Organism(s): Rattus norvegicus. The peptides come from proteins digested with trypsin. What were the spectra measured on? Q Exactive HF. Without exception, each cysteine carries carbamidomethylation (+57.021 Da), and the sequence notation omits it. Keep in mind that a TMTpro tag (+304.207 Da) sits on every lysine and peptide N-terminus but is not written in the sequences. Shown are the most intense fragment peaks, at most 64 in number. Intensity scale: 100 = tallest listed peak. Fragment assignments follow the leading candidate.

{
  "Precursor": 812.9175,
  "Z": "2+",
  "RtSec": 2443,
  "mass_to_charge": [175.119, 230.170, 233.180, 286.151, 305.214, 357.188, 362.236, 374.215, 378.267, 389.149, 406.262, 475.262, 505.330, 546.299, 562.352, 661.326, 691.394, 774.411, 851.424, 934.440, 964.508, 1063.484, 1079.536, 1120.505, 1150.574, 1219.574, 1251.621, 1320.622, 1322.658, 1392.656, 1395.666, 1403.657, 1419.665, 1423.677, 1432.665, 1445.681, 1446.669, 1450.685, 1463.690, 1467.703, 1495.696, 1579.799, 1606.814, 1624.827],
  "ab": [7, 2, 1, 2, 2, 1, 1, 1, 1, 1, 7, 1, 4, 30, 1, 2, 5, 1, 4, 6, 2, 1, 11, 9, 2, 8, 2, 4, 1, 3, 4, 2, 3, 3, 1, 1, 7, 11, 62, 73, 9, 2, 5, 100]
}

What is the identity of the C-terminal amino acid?
R, that is, arginine.

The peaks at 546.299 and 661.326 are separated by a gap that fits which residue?
Difference 115.027, in line with aspartate (D) (residue mass 115.027).

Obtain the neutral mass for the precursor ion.
1623.820 Da, calculated as (m/z − 1.00728) × 2.

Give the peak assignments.
175.12 y1, 286.15 y2-NH3, 305.21 tag ion, 357.19 y3-NH3, 374.22 y3, 378.27 a1, 389.15 int CLD, 406.26 b1, 475.26 y4, 505.33 b2, 546.30 y5, 562.35 b3, 661.33 y6, 691.39 b4, 774.41 y7, 851.42 b5, 934.44 y8, 964.51 b6, 1063.48 y9, 1079.54 b7, 1120.51 y10, 1150.57 b8, 1219.57 y11, 1251.62 b9, 1322.66 b10, 1624.83 p

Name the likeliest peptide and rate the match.
TVGECLDATAQR
ID confidence: almost certain

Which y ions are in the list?
y1, y3, y4, y5, y6, y7, y8, y9, y10 and y11.